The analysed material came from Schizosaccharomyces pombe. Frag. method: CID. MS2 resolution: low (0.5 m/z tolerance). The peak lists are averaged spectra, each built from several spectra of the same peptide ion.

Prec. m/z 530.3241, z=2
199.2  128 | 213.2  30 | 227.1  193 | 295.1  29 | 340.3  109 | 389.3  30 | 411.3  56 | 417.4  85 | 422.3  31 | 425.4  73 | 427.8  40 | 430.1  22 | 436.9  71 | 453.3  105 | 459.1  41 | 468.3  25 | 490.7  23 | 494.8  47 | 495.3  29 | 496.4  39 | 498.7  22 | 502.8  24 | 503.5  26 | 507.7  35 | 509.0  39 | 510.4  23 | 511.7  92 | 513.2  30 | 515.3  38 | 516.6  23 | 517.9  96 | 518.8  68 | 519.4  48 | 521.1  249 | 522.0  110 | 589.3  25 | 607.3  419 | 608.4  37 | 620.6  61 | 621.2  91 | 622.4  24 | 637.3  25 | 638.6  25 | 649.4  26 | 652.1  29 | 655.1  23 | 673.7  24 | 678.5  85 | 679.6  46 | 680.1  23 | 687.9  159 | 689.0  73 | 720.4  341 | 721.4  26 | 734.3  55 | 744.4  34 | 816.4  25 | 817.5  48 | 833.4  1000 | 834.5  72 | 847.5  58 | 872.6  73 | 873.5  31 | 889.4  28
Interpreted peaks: 422.3 is y4; 607.3 is y6; 720.4 is y7; 833.4 is y8; 417.4 is y8²⁺; 227.1 is b2; 340.3 is b3; 453.3 is b4; 589.3 is y6-H2O; 816.4 is y8-NH3; 199.2 is a2; 425.4 is a4; 496.4 is a5; 521.1 is prec-H2O²⁺; 608.4 is y6 isotope; 721.4 is y7 isotope; 834.5 is y8 isotope
Candidate: LILIANSTSK [probable, 90%]
Formula: C47H86N12O15
Calculated mass: 1058.6336 Da
Share of listed intensity explained: 58%
Bond coverage: 4 of 9
Organism: Schizosaccharomyces pombe
Residues whose order the peaks leave open: A5-N6, S7-K10